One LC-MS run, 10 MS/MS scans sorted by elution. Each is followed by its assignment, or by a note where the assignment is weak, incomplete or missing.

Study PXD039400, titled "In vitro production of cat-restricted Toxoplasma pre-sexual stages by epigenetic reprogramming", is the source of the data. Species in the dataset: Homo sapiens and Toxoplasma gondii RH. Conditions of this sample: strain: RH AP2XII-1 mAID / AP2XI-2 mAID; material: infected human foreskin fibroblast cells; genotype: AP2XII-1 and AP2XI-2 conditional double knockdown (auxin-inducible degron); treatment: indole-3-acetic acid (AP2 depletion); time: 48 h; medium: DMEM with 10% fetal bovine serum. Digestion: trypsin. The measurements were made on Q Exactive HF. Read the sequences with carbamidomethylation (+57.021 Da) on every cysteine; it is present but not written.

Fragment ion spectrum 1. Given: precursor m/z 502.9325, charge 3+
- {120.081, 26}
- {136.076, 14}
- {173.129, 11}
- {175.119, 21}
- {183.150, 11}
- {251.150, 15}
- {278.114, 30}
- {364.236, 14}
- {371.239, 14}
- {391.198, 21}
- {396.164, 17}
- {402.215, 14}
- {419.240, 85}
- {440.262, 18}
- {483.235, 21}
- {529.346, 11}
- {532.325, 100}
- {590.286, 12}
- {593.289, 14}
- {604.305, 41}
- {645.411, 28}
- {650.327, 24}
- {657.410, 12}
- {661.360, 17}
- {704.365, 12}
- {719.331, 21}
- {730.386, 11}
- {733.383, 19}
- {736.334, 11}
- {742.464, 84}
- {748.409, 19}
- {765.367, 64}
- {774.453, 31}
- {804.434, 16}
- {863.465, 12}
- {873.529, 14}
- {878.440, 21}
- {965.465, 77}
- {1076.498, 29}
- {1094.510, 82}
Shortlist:
* VSILESLDKW(+31.99)ER [0.90]
Organism: Homo sapiens
Annotated peaks: y1 (175.12), y7++ (483.24), y9++ (604.31), y4 (650.33), y11++ (704.37), y5 (765.37), y6 (878.44), y7 (965.47), y8-H2O (1076.50), y8 (1094.51)

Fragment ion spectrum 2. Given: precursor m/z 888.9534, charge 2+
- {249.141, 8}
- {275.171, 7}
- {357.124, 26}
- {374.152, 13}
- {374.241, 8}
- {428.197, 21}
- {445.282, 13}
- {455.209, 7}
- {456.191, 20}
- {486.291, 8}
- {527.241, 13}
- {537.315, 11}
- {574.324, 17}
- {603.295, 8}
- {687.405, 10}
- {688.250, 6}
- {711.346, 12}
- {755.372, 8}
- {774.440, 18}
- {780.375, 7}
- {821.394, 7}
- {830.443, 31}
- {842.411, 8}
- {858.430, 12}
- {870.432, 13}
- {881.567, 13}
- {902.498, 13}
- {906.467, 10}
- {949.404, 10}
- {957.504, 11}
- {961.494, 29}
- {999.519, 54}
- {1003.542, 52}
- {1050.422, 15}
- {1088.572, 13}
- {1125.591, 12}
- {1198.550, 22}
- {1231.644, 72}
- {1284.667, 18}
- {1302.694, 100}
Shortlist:
* QMNVADLTQSLEAVGAK via the M+2 peak [0.98]
Annotated peaks: y3 (275.17), b3-NH3 (357.12), b3 (374.15), y4 (374.24), y5 (445.28), b4-H2O (455.21), b4-NH3 (456.19), y6 (574.32), y7 (687.41), y8 (774.44), y9 (902.50), y10 (1003.54), y12 (1231.64), y13-H2O (1284.67), y13 (1302.69)

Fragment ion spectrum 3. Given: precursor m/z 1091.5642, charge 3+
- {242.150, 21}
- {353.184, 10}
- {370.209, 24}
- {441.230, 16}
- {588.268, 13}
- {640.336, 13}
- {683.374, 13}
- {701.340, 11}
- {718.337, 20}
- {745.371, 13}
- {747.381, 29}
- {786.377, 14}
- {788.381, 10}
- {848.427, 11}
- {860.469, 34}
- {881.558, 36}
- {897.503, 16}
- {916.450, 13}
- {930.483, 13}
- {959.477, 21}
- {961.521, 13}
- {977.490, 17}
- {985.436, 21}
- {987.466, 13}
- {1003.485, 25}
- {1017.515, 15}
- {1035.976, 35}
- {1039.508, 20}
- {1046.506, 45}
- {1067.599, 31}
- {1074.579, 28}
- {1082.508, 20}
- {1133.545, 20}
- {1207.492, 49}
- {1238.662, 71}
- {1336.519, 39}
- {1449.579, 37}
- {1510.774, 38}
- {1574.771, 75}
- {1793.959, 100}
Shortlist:
* LQQLASTLTENVNNAVEQNELTLNM(+15.99)KNPK via the M+2 peak [0.75]
Annotated peaks: b2 (242.15), b3-NH3 (353.18), b3 (370.21), y6 (747.38), y7 (860.47), y8 (961.52), y13 (1574.77)

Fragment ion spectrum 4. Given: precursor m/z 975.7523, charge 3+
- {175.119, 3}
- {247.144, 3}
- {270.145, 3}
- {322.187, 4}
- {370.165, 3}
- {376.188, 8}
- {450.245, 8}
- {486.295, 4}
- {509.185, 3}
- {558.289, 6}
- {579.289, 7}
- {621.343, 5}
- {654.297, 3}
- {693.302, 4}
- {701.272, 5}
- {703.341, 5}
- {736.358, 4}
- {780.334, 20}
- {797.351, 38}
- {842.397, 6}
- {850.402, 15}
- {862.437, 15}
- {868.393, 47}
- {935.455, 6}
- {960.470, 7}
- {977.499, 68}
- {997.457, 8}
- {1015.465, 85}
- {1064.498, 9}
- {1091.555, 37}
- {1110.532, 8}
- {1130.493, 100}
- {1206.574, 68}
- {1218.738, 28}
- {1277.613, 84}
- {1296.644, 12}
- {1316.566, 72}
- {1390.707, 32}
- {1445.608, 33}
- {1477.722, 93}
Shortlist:
* STVYCNAIAQGGEEEWDFAW(+31.99)EQFR [0.40]
Annotated peaks: y1 (175.12), b3-H2O (270.15), y2 (322.19), y3 (450.25), y4 (579.29), y5-NH3 (780.33), y5 (797.35), y6 (868.39), y7-H2O (997.46), y7 (1015.47), y8 (1130.49), y9 (1316.57), y10 (1445.61)

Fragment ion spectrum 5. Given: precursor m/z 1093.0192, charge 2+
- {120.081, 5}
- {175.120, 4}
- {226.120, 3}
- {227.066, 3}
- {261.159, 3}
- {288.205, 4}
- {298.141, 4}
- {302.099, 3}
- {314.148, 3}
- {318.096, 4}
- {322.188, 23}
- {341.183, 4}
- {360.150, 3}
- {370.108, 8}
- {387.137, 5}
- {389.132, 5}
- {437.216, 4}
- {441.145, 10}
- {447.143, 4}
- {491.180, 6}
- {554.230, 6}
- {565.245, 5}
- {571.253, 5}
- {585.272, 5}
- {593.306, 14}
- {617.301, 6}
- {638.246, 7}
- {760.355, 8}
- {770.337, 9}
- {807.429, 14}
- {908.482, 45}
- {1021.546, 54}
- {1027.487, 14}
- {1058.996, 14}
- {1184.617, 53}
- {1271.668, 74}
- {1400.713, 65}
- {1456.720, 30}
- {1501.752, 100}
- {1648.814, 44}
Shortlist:
* FSDDAFTESYITTIGVDFR via the M+1 peak [0.99]
Organism: Toxoplasma gondii
Annotated peaks: Imm-F (120.08), y1 (175.12), DDA internal (302.10), SDD internal (318.10), y2 (322.19), SDDA internal (389.13), y3 (437.22), y5 (593.31), y7 (807.43), y8 (908.48), y10 (1184.62), y11 (1271.67), y12 (1400.71), y13 (1501.75), y14 (1648.81)

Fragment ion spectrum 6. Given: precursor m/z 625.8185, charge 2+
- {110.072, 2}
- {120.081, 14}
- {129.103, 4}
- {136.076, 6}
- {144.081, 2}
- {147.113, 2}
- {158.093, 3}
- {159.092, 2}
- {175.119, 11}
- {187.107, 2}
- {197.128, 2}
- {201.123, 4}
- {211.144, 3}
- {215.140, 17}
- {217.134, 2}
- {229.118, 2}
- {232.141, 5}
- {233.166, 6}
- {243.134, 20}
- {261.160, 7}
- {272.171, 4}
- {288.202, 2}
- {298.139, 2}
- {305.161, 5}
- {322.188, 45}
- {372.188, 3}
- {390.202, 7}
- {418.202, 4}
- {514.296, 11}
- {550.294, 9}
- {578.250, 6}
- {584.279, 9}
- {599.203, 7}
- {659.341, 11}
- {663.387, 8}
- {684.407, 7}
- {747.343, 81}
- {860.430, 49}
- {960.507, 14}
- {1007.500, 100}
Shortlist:
* LEFLYFDFR via the M+1 peak [0.99]
Organism: Toxoplasma gondii
Annotated peaks: Imm-F (120.08), Imm-Y (136.08), y1-NH3 (158.09), y1 (175.12), a2 (215.14), FL-CO internal (233.17), b2 (243.13), FL internal (261.16), y2-NH3 (305.16), y2 (322.19), b3-H2O (372.19), b3 (390.20), y4 (584.28), y5 (747.34), y6 (860.43), y7 (1007.50)

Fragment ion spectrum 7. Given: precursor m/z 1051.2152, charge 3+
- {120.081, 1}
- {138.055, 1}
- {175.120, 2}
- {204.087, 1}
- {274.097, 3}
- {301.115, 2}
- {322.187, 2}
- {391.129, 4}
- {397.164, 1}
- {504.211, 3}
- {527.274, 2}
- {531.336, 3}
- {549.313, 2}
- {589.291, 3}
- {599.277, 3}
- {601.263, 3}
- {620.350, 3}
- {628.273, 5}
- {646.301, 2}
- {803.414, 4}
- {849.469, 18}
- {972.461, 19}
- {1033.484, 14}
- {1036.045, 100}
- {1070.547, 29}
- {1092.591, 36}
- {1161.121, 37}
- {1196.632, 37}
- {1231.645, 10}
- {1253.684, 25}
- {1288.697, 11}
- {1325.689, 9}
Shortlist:
* TECLAALAHLPFEPNVRPSLFSHQLFR via the M+1 peak [0.90]
Organism: Toxoplasma gondii
Annotated peaks: Imm-F (120.08), y1 (175.12), y2 (322.19), b3 (391.13), b4 (504.21), b6-H2O (628.27), y14++ (849.47), y17++ (1036.05), y18++ (1092.59), y19++ (1161.12), y20++ (1196.63), y10 (1231.65), y22++ (1288.70)

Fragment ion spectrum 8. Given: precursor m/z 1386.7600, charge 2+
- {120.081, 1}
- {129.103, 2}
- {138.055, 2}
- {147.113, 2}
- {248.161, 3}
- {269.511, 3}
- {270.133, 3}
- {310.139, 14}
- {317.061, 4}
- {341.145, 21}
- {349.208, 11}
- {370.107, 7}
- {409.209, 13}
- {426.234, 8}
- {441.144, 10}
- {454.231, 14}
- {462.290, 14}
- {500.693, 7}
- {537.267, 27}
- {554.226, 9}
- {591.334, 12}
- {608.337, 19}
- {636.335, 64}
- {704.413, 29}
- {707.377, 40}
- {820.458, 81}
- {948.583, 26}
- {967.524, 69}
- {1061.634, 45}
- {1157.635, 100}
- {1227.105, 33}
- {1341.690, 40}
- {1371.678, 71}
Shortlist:
* KLPPDVQVALFSATM(+15.99)PQDILELTTK via the M+1 peak [0.90]
Organism: Toxoplasma gondii
Annotated peaks: Imm-F (120.08), y1-H2O (129.10), y1 (147.11), y2 (248.16), PPD internal (310.14), PQD internal (341.15), y3 (349.21), PPDV internal (409.21), PQDI internal (454.23), y4 (462.29), PPDVQ internal (537.27), y5 (591.33), PPDVQV internal (636.34), y6 (704.41), b10 (1061.63), y10 (1157.64)

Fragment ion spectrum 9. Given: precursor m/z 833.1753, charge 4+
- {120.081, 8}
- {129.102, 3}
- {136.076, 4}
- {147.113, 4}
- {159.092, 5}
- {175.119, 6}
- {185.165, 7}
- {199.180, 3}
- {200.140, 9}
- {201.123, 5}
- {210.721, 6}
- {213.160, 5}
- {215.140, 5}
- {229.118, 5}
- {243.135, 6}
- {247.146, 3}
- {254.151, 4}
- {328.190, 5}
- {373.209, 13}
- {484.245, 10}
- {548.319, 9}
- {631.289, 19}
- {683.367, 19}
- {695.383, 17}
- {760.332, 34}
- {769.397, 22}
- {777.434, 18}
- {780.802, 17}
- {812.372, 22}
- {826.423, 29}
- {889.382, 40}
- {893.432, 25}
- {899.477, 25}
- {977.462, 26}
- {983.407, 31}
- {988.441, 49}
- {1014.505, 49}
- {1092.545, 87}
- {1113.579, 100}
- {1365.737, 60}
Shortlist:
* VIISAIEHSTSVAGLVLTTEGMMVEEEEPEK via the M+1 peak [0.90]
Organism: Toxoplasma gondii
Annotated peaks: y1-H2O (129.10), y1 (147.11), a2 (185.17), b2 (213.16), y3 (373.21), y4-H2O (484.25), y5 (631.29), b14++ (683.37), y6 (760.33), y7 (889.38), y8 (988.44), b14 (1365.74)

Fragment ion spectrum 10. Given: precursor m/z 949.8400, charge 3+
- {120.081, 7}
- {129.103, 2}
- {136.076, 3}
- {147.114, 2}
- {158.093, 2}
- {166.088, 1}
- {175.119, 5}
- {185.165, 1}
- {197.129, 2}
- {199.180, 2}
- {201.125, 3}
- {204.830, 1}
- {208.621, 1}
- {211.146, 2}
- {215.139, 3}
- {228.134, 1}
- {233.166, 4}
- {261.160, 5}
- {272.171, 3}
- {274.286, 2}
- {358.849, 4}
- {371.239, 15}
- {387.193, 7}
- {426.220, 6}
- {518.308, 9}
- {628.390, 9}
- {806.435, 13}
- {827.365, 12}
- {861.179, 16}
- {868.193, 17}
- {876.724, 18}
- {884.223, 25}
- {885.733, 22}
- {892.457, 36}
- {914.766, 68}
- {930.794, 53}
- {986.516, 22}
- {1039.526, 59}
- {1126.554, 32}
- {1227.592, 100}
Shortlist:
* LFEPYTLNTLSLLLTSFSDTAFPVR via the M+2 peak [0.50]
* LFEPYTLN(+0.98)TLSLLLTSFSDTAFPVR via the M+1 peak [0.40]
Organism: Toxoplasma gondii
Annotated peaks (best match): Imm-F (120.08), Imm-Y (136.08), y1-NH3 (158.09), y1 (175.12), PV internal (197.13), LS internal (201.13), TL internal (215.14), LN internal (228.13), a2 (233.17), b2 (261.16), y3 (371.24), y4 (518.31), y8 (892.46), y9 (1039.53), y10 (1126.55), y11 (1227.59)